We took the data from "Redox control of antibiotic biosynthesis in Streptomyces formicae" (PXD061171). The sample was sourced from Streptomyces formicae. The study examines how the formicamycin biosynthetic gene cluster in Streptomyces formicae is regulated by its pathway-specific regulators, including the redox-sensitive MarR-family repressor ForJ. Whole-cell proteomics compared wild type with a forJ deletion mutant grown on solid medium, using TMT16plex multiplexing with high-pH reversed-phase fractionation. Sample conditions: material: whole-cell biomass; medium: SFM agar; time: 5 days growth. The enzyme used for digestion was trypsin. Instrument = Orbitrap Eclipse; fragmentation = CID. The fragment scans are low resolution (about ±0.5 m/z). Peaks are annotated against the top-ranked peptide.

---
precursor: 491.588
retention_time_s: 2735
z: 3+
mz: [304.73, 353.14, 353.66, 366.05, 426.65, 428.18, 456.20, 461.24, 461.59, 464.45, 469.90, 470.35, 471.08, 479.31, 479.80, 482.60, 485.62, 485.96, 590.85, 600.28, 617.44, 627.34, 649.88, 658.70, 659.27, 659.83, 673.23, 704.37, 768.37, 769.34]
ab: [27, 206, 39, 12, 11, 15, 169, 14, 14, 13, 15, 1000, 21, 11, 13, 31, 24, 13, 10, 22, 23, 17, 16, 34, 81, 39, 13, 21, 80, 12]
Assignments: 768.37 is y(6) | 353.14 is b(3)^2 +[+304.2071]-RED | 600.28 is b(7)^2 | 485.62 is precursor-18^3 | 769.34 is y(6) isotope
Leading candidate: [+304.2071]-REDFEAM[+15.9949]VR
Probability correct: 0.99
PTMs: a TMTpro tag on the N-terminus and oxidation on M7; Molecular formula: C56[13C]7H102N16[15N]2O20S; Calculated mass: 1471.7414 Da; Bond coverage: 2 of 8; Source protein: Antibiotic biosynthesis monooxygenase domain protein (KY5_6673, A0A291QJ06); Protein positions: 68-76